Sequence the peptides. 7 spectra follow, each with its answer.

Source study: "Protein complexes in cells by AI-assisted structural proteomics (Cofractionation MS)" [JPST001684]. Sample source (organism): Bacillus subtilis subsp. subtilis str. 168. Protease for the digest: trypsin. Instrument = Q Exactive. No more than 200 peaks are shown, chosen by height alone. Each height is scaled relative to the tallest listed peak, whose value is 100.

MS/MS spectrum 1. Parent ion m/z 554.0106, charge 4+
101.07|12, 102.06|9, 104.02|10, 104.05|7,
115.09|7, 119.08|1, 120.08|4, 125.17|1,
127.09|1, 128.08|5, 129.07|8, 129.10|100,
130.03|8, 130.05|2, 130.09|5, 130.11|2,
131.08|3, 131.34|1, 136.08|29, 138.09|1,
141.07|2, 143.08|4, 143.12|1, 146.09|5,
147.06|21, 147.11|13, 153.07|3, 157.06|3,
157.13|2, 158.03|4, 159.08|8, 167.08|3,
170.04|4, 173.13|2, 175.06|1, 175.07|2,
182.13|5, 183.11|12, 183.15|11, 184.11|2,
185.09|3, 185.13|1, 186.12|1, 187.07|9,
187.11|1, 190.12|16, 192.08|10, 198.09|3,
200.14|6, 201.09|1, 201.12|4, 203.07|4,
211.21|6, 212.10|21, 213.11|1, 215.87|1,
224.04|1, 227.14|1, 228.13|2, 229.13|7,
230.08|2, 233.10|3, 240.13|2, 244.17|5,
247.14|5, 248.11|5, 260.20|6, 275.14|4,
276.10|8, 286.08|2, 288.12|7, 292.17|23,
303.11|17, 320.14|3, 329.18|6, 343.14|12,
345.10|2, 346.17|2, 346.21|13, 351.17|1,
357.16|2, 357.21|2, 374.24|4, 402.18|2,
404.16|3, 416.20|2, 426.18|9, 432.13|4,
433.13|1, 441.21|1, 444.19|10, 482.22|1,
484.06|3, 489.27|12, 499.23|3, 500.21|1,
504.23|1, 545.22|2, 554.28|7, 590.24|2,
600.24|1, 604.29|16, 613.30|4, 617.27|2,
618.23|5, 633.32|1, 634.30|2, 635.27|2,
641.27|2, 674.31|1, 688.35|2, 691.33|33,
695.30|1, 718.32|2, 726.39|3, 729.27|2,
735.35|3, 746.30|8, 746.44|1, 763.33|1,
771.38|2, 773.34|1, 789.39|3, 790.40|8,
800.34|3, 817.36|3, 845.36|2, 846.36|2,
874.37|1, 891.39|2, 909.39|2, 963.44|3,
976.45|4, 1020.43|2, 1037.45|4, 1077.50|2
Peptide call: YKPNMTC[+71.0371]QVTGEVSDDNLK [0.90]
Neutral mass: 2212.013 Da
Fragment ions: [(101.07, "immonium Q"), (102.06, "immonium E"), (104.05, "immonium M"), (129.10, "y1-H2O"), (130.09, "y1-NH3"), (136.08, "immonium Y"), (147.11, "y1"), (260.20, "y2"), (275.14, "b2-NH3"), (288.12, "internal-TGE"), (292.17, "b2"), (329.18, "internal-QVT"), (343.14, "internal-PNM"), (345.10, "internal-DDN"), (346.17, "y6^2"), (357.21, "y3-NH3"), (374.24, "y3"), (402.18, "internal-C[+71.0371]QV"), (404.16, "internal-TC[+71.0371]Q"), (432.13, "internal-SDDN"), (444.19, "internal-PNMT"), (489.27, "y4"), (604.29, "y5"), (617.27, "b5-NH3"), (618.23, "internal-PNMTC[+71.0371]"), (634.30, "b5"), (674.31, "y6-NH3"), (691.33, "y6"), (718.32, "b6-NH3"), (735.35, "b6"), (790.40, "y7"), (891.39, "b7-H2O"), (909.39, "b7"), (976.45, "y9"), (1020.43, "b8-NH3"), (1037.45, "b8"), (1077.50, "y10")]

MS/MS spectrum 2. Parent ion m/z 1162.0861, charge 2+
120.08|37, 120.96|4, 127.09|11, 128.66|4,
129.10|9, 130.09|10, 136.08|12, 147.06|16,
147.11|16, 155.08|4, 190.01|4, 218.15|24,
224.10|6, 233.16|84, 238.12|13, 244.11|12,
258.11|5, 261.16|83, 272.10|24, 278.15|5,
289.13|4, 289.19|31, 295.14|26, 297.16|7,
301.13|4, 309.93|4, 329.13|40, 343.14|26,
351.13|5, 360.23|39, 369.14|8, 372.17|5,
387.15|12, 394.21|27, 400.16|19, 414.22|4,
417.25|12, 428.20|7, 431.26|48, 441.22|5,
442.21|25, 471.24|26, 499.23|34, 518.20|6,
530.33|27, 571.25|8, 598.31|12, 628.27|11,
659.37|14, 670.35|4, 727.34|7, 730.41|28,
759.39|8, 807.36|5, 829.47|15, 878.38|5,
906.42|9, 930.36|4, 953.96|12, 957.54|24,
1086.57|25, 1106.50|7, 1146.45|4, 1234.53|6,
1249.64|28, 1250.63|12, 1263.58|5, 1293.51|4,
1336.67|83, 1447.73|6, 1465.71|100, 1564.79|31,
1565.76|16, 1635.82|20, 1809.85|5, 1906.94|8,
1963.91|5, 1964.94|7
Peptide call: FIVGPC[+71.0371]AVESYEQVAEVAAAAK [0.90]
Neutral mass: 2322.158 Da
Fragment ions: [(120.08, "immonium F"), (127.09, "internal-GP-CO"), (129.10, "y1-H2O"), (130.09, "y1-NH3"), (136.08, "immonium Y"), (147.11, "y1"), (155.08, "internal-GP"), (218.15, "y2"), (233.16, "a2"), (244.11, "internal-PC[+71.0371]-CO"), (258.11, "internal-EQ"), (261.16, "b2"), (272.10, "internal-PC[+71.0371]"), (289.19, "y3"), (329.13, "internal-GPC[+71.0371]"), (343.14, "internal-PC[+71.0371]A"), (360.23, "b3"), (400.16, "internal-GPC[+71.0371]A"), (417.25, "b4"), (431.26, "y5"), (442.21, "internal-PC[+71.0371]AV"), (530.33, "y6"), (571.25, "internal-PC[+71.0371]AVE"), (659.37, "y7"), (730.41, "y8"), (759.39, "b7"), (829.47, "y9"), (953.96, "y18^2"), (957.54, "y10"), (1086.57, "y11"), (1249.64, "y12"), (1336.67, "y13"), (1465.71, "y14"), (1564.79, "y15"), (1635.82, "y16"), (1809.85, "y17"), (1906.94, "y18")]

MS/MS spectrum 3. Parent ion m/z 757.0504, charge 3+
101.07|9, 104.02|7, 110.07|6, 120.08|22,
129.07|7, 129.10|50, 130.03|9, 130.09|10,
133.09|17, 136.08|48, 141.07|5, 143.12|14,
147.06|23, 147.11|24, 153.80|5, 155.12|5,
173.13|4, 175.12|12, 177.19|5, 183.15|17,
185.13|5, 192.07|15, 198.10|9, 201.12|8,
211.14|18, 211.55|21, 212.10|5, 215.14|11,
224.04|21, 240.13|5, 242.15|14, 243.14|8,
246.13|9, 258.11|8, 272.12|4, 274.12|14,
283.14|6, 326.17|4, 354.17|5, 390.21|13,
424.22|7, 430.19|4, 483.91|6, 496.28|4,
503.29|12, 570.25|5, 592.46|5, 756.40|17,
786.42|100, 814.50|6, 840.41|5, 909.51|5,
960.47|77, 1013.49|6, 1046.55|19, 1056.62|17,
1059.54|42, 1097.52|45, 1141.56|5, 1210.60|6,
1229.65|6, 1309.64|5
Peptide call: KEPGQATDAAAGIVC[+71.0371]PWLSQR [0.90]
Neutral mass: 2268.129 Da
Fragment ions: [(101.07, "immonium Q"), (175.12, "y1"), (240.13, "b2-H2O"), (242.15, "internal-AGI"), (258.11, "internal-DAA"), (283.14, "internal-PGQ"), (390.21, "y3"), (503.29, "y4"), (570.25, "internal-PGQATD"), (786.42, "y6"), (960.47, "y7"), (1059.54, "y8"), (1097.52, "b12"), (1210.60, "b13"), (1229.65, "y10")]

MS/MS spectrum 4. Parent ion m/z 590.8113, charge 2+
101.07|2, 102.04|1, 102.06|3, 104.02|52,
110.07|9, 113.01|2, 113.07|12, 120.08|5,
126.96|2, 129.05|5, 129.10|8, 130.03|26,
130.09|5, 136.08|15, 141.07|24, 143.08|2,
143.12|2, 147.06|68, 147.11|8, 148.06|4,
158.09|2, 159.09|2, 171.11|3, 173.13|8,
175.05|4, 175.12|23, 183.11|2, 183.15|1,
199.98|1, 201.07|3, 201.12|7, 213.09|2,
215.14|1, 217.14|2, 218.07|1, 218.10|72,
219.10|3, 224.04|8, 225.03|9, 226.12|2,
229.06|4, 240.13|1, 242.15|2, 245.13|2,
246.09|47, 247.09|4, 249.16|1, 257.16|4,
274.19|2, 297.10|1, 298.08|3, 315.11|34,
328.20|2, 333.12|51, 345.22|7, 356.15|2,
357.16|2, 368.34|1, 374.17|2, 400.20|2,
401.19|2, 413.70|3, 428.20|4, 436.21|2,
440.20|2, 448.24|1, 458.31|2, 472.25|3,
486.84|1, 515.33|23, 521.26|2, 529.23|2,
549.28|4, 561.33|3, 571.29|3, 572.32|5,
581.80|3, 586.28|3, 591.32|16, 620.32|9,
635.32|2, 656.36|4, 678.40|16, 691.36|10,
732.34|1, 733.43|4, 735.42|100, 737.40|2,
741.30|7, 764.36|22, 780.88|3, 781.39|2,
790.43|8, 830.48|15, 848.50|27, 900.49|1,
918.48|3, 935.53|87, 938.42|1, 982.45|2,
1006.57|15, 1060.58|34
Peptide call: C[+71.0371]ASLGYGLAVR [0.90]
Neutral mass: 1179.608 Da
Fragment ions: [(136.08, "immonium Y"), (143.12, "internal-LG-CO"), (147.06, "a1"), (148.06, "a1 13C"), (158.09, "y1-NH3"), (171.11, "internal-LG"), (173.13, "internal-SL-CO"), (175.12, "y1"), (183.11, "internal-SL-H2O"), (201.12, "internal-SL"), (218.10, "a2"), (219.10, "a2 13C"), (242.15, "internal-GLA"), (246.09, "b2"), (247.09, "b2 13C"), (257.16, "y2-NH3"), (274.19, "y2"), (315.11, "b3-H2O"), (328.20, "y3-NH3"), (333.12, "b3"), (345.22, "y3"), (428.20, "b4-H2O"), (458.31, "y4"), (515.33, "y5"), (581.80, "p-H2O^2"), (678.40, "y6"), (735.42, "y7"), (848.50, "y8"), (935.53, "y9"), (1006.57, "y10")]

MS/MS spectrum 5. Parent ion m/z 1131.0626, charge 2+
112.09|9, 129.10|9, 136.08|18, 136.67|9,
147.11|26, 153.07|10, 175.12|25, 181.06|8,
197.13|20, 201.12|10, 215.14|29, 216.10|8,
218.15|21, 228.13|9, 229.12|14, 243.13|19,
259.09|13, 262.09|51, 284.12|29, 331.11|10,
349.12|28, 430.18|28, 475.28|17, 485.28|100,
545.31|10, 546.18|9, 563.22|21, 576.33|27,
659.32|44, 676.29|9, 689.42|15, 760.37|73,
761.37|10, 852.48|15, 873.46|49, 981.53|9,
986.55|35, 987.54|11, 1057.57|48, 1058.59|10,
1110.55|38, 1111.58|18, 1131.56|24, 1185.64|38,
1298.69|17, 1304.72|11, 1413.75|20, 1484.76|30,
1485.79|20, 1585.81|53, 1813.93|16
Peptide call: M[+15.9949]NSVDLTADLQALLTC[+71.0371]PNVR [0.90]
Neutral mass: 2260.111 Da
Fragment ions: [(175.12, "y1"), (197.13, "internal-LT-H2O"), (201.12, "internal-DL-CO"), (215.14, "internal-LT"), (229.12, "internal-DL"), (262.09, "b2"), (331.11, "b3-H2O"), (349.12, "b3"), (430.18, "b4-H2O"), (485.28, "y4"), (546.18, "b5-NH3"), (563.22, "b5"), (659.32, "y5"), (676.29, "b6"), (760.37, "y6"), (873.46, "y7"), (986.55, "y8"), (1057.57, "y9"), (1185.64, "y10"), (1413.75, "y12"), (1484.76, "y13"), (1585.81, "y14"), (1813.93, "y16")]

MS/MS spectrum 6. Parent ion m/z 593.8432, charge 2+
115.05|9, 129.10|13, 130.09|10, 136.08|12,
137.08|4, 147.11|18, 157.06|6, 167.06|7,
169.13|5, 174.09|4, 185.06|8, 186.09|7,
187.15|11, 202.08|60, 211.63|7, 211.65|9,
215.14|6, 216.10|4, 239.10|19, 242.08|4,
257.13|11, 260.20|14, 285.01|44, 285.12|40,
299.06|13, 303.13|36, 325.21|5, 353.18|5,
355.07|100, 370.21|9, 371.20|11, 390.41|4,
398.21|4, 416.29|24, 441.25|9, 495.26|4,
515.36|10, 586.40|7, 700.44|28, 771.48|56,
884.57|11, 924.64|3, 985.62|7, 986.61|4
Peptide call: SNTLANAVGVLK [0.99]
Calculated monoisotopic mass: 1185.6717 Da
Share of listed intensity explained: 57%
Cleavages seen: 9 of 11
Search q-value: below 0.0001
Neutral mass: 1185.672 Da
Fragment ions: [(129.10, "y1-H2O"), (130.09, "y1-NH3"), (147.11, "y1"), (174.09, "a2"), (185.06, "b2-NH3"), (186.09, "internal-AN"), (187.15, "internal-TL-CO"), (202.08, "b2"), (215.14, "internal-TL"), (216.10, "internal-NT"), (257.13, "internal-ANA"), (260.20, "y2"), (285.12, "b3-H2O"), (303.13, "b3"), (370.21, "internal-LANA"), (398.21, "b4-H2O"), (416.29, "y4"), (515.36, "y5"), (586.40, "y6"), (700.44, "y7"), (771.48, "y8"), (985.62, "y10")]

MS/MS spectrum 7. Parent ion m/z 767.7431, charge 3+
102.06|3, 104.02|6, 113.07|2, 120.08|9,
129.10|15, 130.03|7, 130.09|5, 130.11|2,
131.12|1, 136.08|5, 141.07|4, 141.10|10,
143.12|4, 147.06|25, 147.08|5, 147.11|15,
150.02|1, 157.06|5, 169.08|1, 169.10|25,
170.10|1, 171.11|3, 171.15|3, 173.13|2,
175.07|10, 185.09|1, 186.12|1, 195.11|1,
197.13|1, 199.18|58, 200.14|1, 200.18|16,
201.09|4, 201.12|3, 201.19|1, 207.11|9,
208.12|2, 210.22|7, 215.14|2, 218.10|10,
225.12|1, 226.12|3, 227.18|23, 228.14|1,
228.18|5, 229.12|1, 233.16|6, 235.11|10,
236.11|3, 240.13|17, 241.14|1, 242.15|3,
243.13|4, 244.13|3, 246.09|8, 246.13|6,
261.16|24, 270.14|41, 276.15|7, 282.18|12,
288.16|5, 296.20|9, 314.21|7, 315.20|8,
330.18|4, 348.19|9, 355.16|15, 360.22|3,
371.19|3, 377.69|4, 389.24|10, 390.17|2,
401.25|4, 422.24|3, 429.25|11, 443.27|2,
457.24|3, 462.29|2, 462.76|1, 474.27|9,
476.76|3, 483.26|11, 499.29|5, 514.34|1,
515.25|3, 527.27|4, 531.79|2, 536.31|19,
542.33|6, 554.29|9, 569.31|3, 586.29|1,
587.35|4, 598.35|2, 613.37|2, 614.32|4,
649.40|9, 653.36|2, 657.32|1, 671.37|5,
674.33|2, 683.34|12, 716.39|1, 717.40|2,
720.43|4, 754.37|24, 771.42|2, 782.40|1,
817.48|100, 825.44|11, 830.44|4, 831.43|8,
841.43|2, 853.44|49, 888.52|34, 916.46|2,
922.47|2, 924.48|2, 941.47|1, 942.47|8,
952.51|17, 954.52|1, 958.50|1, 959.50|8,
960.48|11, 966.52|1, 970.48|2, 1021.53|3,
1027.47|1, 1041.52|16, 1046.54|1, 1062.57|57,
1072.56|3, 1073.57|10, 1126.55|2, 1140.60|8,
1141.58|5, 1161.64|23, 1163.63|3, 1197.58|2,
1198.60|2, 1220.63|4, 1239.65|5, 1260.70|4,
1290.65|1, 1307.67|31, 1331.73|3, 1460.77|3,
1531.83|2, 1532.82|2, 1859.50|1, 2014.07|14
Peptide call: SSIPAADKAEAVVC[+71.0371]APALFLEK [0.90]
Neutral mass: 2300.207 Da
Fragment ions: [(102.06, "immonium E"), (120.08, "immonium F"), (129.10, "y1-H2O"), (130.09, "y1-NH3"), (130.11, "y1-H2O 13C"), (147.08, "a2"), (147.11, "y1"), (157.06, "b2-H2O"), (175.07, "b2"), (240.13, "internal-PAA"), (241.14, "internal-PAA 13C"), (270.14, "b3-H2O"), (276.15, "y2"), (282.18, "internal-IPA"), (288.16, "b3"), (355.16, "internal-PAAD"), (371.19, "internal-AEAV"), (389.24, "y3"), (429.25, "internal-PALF"), (483.26, "internal-PAADK"), (531.79, "y9^2"), (536.31, "y4"), (554.29, "internal-PAADKA"), (649.40, "y5"), (671.37, "internal-PALFLE"), (720.43, "y6"), (782.40, "b16-H2O^2"), (817.48, "y7"), (888.52, "y8"), (970.48, "b10"), (1041.52, "b11"), (1062.57, "y9"), (1140.60, "b12"), (1161.64, "y10"), (1239.65, "b13"), (1260.70, "y11"), (1331.73, "y12"), (1460.77, "y13"), (1531.83, "y14"), (1532.82, "y14 13C"), (2014.07, "y19")]